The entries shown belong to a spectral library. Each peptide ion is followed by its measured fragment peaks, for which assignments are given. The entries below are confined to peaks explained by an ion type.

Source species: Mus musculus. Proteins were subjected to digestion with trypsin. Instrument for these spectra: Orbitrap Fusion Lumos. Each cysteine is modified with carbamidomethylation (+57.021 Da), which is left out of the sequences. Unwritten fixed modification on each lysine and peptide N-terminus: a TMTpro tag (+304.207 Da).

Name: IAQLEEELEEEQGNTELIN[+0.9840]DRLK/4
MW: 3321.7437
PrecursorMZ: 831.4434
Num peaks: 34
305.21 226 whole tag
360.76 60 y3++
370.12 58 int. EEE-H2O
372.18 81 int. LEE
388.13 50 int. EEE
390.30 84 a1
418.30 350 b1
451.32 884 y1
489.33 337 b2
589.40 57 a3
617.39 999 b3
702.48 51 a4
703.91 55 y9++
720.50 87 y3
730.48 659 b4
760.93 44 y10++
818.50 45 y4-NH3
835.53 681 y4
844.96 90 y12-NH3++
859.52 606 b5
932.54 60 y5-H2O
933.53 68 y5-NH3
950.56 385 y5
988.56 225 b6
1089.61 42 a7
1117.60 426 b7
1176.72 108 y7
1230.69 84 b8
1305.77 48 y8
1577.88 310 y11
1705.94 122 y12
1834.98 92 y13
1964.02 90 y14
2093.07 40 y15
Probability correct: 0.99

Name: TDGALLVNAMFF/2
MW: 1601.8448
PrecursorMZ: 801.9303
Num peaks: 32
120.08 253 imm(F)
158.09 41 int. NA-CO
166.09 23 y1
185.16 30 int. LV-CO
186.09 44 int. NA
199.18 17 int. LL-CO
203.08 13 int. AM
213.16 26 int. LV
214.12 72 int. VN
227.17 11 int. LL
242.15 13 int. GAL
244.09 12 int. DGA
251.12 46 int. MF-CO
279.12 14 int. MF
285.15 49 int. VNA
305.21 79 whole tag
313.15 70 y2
317.13 28 int. NAM
327.20 27 int. LVN
406.26 17 b1
521.29 56 b2
578.31 48 b3
621.35 56 a4
649.35 474 b4
734.43 65 a5
744.42 25 b5-H2O
762.43 999 b5
847.52 34 a6
875.51 634 b6
974.58 84 b7
1088.62 42 b8
1159.66 234 b9
Probability correct: 0.99

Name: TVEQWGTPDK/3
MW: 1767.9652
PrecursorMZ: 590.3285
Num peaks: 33
159.08 38 int. GT
159.09 752 imm(W)
171.11 37 int. TP-CO
181.10 40 int. TP-H2O
185.09 43 int. PD-CO
199.11 40 int. TP
213.09 45 int. PD
244.11 52 int. WG
305.21 174 whole tag
373.72 40 y4-H2O++
402.23 112 y5-H2O++
406.26 322 b1
451.32 600 y1
477.33 59 a2
487.32 91 b2-H2O
505.33 511 b2
566.35 485 y2
606.38 62 a3
616.36 24 b3-H2O
634.37 594 b3
663.40 999 y3
734.43 140 a4
744.42 56 b4-H2O
746.44 40 y4-H2O
762.43 859 b4
803.46 127 y5-H2O
821.47 66 y5
920.51 42 a5
948.51 41 b5
989.53 21 y6-H2O
1005.53 90 b6
1078.58 20 a7
1106.58 35 b7
Probability correct: 0.99

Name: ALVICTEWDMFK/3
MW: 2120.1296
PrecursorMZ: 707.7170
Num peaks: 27
120.08 230 imm(F)
159.09 323 imm(W)
203.10 39 int. TE-CO
213.09 41 int. TE-H2O
231.10 63 int. TE
302.11 60 int. WD
305.21 237 whole tag
348.26 30 a1
373.12 37 int. CTE-H2O
376.25 187 b1
391.13 30 int. CTE
451.32 752 y1
489.33 435 b2
507.26 27 y5-NH3++
560.41 54 a3
588.40 999 b3
598.39 413 y2
701.49 486 b4
729.43 177 y3
833.52 37 a5
844.45 157 y4
861.52 111 b5
944.55 35 b6-H2O
962.56 38 b6
1030.53 83 y5
1073.59 30 b7-H2O
1091.60 147 b7
Probability correct: 0.99